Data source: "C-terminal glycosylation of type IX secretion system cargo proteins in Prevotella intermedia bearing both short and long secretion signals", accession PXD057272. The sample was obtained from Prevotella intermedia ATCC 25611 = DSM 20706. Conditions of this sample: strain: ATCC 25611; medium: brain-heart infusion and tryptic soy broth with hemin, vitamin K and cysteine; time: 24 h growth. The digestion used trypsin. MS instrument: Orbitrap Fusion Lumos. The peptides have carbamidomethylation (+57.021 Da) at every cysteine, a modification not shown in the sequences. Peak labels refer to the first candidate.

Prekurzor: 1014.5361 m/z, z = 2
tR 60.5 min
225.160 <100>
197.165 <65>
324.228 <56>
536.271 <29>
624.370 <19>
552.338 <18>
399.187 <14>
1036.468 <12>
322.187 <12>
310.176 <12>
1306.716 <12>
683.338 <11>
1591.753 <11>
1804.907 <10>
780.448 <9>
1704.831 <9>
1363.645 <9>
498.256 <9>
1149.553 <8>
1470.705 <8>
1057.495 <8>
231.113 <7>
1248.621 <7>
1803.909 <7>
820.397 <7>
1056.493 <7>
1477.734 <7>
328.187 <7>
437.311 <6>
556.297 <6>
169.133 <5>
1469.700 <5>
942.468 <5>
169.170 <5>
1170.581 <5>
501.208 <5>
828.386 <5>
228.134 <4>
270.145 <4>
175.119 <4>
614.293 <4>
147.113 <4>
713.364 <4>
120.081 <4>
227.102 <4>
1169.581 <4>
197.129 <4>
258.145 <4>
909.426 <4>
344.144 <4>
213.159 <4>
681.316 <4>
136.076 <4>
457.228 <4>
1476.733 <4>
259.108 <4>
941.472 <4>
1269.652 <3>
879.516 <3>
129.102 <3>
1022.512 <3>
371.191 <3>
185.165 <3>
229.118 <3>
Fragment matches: 147.113 is y1+, 310.176 is y2+, 536.271 is y4+, 683.338 is y5+, 820.397 is y6+, 1036.468 is y8+, 1149.553 is y9+, 1248.621 is y10+, 1363.645 is y11+, 1476.733 is y12+, 1591.753 is y13+, 1704.831 is y14+, 1803.909 is y15+, 225.160 is b2+, 324.228 is b3+, 437.311 is b4+, 552.338 is b5+, 780.448 is b7+, 879.516 is b8+, 129.102 is y1-H2O+, 197.165 is a2+, 185.165 is VI-CO internal, 213.159 is VI internal, 227.102 is PE internal, 229.118 is ID internal, 328.187 is VID internal, 344.144 is DLD internal, 457.228 is IDLD internal, 501.208 is SEHF internal, 120.081 is imm F, 136.076 is imm Y, 1804.907 is y15+ isotope
Leading candidate: (+26)-VVVIDLDVISEHFPEYK
ID confidence: 90%
Explained intensity: 69%
Bond coverage: 13 of 16
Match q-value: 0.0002
Protein: Peptide deformylase (def, A0A1P8JKZ6)
Residues whose order the peaks leave open: V1-V2, S10-E11, P14-E15